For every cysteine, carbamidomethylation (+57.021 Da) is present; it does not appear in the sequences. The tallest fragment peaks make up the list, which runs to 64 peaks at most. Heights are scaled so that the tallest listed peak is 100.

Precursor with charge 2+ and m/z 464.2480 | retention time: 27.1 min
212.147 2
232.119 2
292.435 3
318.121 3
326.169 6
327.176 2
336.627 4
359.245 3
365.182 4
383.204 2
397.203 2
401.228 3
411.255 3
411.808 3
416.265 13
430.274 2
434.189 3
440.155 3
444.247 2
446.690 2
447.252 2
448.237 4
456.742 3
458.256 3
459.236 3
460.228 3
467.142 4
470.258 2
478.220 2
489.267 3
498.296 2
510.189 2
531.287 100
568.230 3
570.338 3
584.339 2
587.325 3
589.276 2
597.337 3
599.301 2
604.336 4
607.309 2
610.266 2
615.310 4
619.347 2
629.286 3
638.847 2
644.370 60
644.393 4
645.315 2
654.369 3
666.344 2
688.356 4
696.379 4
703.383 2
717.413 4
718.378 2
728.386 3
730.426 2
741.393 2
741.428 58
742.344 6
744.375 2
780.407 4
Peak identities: 326.169 internal-PID | 397.203 b4 | 416.265 y4 | 531.287 y5 | 607.309 b6-H2O | 644.370 y6 | 741.428 y7
Putative IDs:
1) DAPIDLAGR, 0.90
Chemical formula: C39H66N12O14; Theoretical neutral mass: 926.4821 Da; Mass error: -0.8 ppm; Backbone bonds with an ion: 4 of 8; From protein: protein O-GlcNAc transferase (CCNA_01164, A0A0H3C799); Species: Caulobacter vibrioides; Measured neutral mass: 926.481 Da

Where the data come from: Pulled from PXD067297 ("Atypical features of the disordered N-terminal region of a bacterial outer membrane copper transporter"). The sample is from Caulobacter vibrioides NA1000. The proteins were cleaved with trypsin. Which instrument? timsTOF Pro.